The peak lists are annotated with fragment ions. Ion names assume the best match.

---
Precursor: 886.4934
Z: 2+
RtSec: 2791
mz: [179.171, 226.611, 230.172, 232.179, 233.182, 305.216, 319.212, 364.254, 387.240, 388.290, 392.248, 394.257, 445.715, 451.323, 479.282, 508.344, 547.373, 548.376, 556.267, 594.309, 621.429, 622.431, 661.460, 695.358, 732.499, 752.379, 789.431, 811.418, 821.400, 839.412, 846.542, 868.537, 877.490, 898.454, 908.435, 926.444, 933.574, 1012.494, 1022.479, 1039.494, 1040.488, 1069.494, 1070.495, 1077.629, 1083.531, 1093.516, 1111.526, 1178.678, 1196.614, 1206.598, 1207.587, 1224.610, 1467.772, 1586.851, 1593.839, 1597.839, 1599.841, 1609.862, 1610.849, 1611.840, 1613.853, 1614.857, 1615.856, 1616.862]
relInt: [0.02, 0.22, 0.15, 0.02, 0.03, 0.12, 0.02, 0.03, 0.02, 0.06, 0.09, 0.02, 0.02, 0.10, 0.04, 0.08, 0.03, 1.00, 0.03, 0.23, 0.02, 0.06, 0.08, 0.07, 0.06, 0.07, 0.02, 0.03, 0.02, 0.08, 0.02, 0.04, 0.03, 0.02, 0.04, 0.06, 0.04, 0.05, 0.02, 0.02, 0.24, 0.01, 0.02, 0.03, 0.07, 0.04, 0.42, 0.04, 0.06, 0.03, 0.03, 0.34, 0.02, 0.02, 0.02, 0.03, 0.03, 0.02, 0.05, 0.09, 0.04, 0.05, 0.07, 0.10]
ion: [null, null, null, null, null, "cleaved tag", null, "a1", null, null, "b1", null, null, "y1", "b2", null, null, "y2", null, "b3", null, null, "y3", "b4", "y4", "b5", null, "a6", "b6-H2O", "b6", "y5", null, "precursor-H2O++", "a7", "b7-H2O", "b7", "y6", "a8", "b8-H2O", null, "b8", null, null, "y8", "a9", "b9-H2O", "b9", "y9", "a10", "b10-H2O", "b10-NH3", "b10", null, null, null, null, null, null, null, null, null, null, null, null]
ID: (+304.21)-SSDTGSSNALPK(+304.21) 0.99
Modified residues: a TMTpro tag on the N-terminus and a TMTpro tag on K12; Molecular formula: C62[13C]14H128N16[15N]4O27; Precursor error: +6.4 ppm; Bond coverage: 11 of 11; Source protein: Swi5-dependent recombination DNA repair protein 1 homolog (Sfr1, Q8BP27); Protein positions: 203-214; Taxon: Mus musculus; Observed mass: 1770.972 Da

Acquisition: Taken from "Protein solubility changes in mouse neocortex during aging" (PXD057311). Source organism: Mus musculus. Experimental condition: run type: fraction series; material: neocortex; fraction: basic pH fraction 64. Enzyme: trypsin. Fragmentation by HCD; spectra measured on Orbitrap Exploris 480.